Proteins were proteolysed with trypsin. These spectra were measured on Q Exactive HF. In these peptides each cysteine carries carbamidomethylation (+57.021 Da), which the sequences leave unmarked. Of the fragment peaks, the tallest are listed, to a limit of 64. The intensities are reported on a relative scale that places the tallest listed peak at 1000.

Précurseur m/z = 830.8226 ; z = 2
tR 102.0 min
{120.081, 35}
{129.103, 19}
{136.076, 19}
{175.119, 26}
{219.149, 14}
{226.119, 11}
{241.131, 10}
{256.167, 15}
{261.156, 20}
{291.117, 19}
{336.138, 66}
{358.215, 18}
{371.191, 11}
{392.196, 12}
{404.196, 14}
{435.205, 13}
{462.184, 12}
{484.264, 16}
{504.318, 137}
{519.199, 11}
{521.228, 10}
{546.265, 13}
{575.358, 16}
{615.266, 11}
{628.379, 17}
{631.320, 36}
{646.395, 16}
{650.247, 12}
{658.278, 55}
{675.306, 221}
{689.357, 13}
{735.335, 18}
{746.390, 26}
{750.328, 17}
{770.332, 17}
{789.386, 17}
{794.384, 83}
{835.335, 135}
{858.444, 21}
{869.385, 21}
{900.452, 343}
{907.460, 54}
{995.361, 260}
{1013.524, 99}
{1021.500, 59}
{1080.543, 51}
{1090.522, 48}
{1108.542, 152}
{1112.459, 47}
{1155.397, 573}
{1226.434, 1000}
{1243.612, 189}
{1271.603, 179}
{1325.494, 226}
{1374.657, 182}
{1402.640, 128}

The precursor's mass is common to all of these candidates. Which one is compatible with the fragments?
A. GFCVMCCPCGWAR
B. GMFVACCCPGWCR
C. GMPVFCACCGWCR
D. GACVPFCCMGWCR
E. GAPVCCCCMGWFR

Candidate B, GMFVACCCPGWCR. Matched b and y fragment ions: 1 for A, 10 for B, 2 for C, 2 for D and 2 for E.

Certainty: 0.99
Fragment ions:
- imm(F), 120.081
- y1, 175.119
- b3, 336.138
- b4, 435.205
- y3, 521.228
- y5-NH3, 658.278
- y5, 675.306
- y6, 835.335
- y7, 995.361
- y8, 1155.397
- y9, 1226.434
- y10, 1325.494